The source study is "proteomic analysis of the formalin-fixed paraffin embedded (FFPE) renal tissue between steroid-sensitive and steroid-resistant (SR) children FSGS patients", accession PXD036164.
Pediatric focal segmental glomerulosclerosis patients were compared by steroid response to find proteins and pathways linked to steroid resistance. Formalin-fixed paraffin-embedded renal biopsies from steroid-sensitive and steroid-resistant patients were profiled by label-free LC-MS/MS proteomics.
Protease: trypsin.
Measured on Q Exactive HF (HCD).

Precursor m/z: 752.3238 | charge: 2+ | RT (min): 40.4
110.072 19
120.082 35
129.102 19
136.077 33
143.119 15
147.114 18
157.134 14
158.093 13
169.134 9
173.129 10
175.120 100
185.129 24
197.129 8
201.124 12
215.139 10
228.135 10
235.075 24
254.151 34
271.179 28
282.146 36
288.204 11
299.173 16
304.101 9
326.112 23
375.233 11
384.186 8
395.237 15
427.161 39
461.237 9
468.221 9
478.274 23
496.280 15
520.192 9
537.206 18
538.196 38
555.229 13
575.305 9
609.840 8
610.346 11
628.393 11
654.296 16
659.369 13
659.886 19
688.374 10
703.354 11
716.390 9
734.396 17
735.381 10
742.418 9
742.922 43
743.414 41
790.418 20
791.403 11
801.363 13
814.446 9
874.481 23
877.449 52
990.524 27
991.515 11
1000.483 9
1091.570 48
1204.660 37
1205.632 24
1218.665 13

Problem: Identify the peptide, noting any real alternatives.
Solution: M(+15.99)SSYAFFVQTC(+47.98)R
Confidence: 90%

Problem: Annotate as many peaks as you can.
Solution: 175.120 (y1+) | 427.161 (y3+) | 538.196 (b5-H2O+) | 120.082 (Imm-F) | 136.077 (Imm-Y) | 235.075 (b2+) | 326.112 (y2+) | 537.206 (y4-H2O+) | 654.296 (y5+) | 801.363 (y6+) | 158.093 (y1-NH3+) | 555.229 (y4+) | 304.101 (b3-H2O+)